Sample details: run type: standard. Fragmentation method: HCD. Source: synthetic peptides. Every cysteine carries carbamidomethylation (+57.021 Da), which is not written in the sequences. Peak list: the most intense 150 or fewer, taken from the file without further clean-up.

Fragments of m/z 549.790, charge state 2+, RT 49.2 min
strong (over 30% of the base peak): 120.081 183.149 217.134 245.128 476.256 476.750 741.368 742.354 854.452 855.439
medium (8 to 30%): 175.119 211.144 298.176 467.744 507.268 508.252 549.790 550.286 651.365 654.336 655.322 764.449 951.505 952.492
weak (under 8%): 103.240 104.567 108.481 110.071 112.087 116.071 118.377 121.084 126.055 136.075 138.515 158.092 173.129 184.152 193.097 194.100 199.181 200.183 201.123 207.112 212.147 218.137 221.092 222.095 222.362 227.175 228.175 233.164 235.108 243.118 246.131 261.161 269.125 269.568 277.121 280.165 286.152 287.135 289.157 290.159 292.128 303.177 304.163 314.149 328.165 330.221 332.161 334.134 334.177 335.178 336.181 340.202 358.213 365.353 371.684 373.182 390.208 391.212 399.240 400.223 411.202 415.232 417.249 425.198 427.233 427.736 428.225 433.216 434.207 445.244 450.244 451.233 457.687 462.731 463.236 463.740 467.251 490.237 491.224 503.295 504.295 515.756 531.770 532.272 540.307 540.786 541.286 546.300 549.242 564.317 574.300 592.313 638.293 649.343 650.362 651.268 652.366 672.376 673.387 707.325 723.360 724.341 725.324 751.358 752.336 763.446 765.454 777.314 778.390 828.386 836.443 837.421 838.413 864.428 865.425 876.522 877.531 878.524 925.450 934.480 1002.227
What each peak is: 112.087 [imm R-NH3] | 120.081 [imm F] | 121.084 [imm F isotope] | 158.092 [y1-NH3] | 173.129 [LS-CO internal] | 175.119 [y1] | 183.149 [PL-CO internal] | 184.152 [PL-CO internal isotope] | 201.123 [LS internal] | 207.112 [SF-CO internal] | 211.144 [PL internal] | 212.147 [PL internal isotope] | 217.134 [a2] | 218.137 [a2 isotope] | 235.108 [SF internal] | 245.128 [b2] | 246.131 [b2 isotope] | 280.165 [PLS-H2O internal] | 286.152 [y2-NH3] | 292.128 [SFG internal] | 298.176 [PLS internal] | 303.177 [y2] | 330.221 [a3] | 340.202 [b3-H2O] | 358.213 [b3] | 417.249 [a4] | 427.233 [b4-H2O] | 433.216 [y3-NH3] | 445.244 [b4] | 450.244 [y3] | 467.251 [y8-H2O²⁺] | 467.744 [y8-NH3²⁺] | 476.256 [y8²⁺] | 490.237 [y4-NH3] | 507.268 [y4] | 540.786 [prec-H2O²⁺] | 549.790 [prec²⁺] | 564.317 [a5] | 574.300 [b5-H2O] | 592.313 [b5] | 654.336 [y5] | 723.360 [y6-H2O] | 724.341 [y6-NH3] | 741.368 [y6] | 778.390 [b7-H2O] | 836.443 [y7-H2O] | 837.421 [y7-NH3] | 854.452 [y7] | 934.480 [y8-NH3] | 951.505 [y8]
Suggested sequence: FPLSFGFQR
Confidence: very strong
Modified residues: none; Formula: C54H75N13O12; Monoisotopic mass: 1097.5658 Da; Explained intensity: 49%; Precursor neutral mass: 1097.565 Da